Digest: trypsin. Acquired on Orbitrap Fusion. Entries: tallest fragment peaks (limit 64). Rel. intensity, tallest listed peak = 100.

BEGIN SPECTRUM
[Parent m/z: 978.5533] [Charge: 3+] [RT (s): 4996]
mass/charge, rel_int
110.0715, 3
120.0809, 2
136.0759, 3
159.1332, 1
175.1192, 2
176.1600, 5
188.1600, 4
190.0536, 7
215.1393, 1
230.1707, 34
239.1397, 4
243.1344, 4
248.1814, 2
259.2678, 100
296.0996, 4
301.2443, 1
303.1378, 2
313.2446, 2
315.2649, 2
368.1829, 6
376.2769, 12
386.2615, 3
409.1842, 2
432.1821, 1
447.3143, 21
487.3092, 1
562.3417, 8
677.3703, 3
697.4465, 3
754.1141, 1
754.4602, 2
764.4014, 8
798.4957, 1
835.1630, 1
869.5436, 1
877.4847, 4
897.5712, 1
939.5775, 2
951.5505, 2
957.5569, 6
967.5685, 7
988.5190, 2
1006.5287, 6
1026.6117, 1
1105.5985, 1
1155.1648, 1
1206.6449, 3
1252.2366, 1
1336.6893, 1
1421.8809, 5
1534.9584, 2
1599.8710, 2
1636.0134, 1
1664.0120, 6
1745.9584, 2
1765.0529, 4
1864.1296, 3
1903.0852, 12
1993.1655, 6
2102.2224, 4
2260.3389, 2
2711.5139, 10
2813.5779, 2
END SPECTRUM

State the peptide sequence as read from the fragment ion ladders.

The precursor at m/z 978.5533 with charge 3+ has a neutral mass of 2932.638 Da.

y series, C-terminal residue first, counted from water plus a proton (19.018):
y1 376.2769: +357.2591 = K(+229.16)
y2 447.3143: +71.0374 = A
y3 562.3417: +115.0274 = D
y4 677.3703: +115.0286 = D
y5 764.4014: +87.0311 = S
y6 877.4847: +113.0833 = L/I
y7 1006.5287: +129.0440 = E
y8 1105.5985: +99.0698 = V
y9 1206.6449: +101.0464 = T
y? 1903.0852: +696.4403 = an unread stretch
y? 2260.3389: +357.2537 = K(+229.16)
Between the last y ion and the whole peptide (MH+): 673.31 = an unread stretch

b series, read from the N-terminus, beginning at a proton (1.007):
b1 190.0536: +189.0463 = M(+15.99) with the terminal +42.01
b2 303.1378: +113.0842 = L/I
b3 432.1821: +129.0443 = E

From b 432.1821, y 2260.3389 and the neutral mass: 242.13 = possibly E + L/I (order not shown)

Reading, N- to C-terminus: (ac)-M(ox)LE[242.13]K(tmt)[696.4403]TVELSDDAK(tmt) (unresolved stretches are given as masses). L = Leu or Ile.

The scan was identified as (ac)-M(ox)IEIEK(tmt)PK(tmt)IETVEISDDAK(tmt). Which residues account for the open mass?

242.13: IE, 242.127 by calculation
696.4403: PK(tmt)IE, 696.437 by calculation
Total: 2932.629 Da calculated, 2932.638 Da from the precursor.

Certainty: 99%
Fragment annotation:
230.1707  whole tag
447.3143  y2
376.2769  y1
1903.0852  y13
764.4014  y5
562.3417  y3
190.0536  b1
967.5685  b6-CH4SO
1993.1655  b13-CH4SO
1664.0120  b10-CH4SO
368.1829  b3-CH4SO
1006.5287  y7
1421.8809  b8-CH4SO
877.4847  y6
1765.0529  b11-CH4SO
239.1397  b2-CH4SO
1206.6449  y9
677.3703  y4
697.4465  internal IEK(tmt)P
1864.1296  b12-CH4SO
303.1378  b2
2260.3389  y14
1534.9584  b9-CH4SO
988.5190  y7-H2O
1105.5985  y8
798.4957  internal PK(tmt)IET
432.1821  b3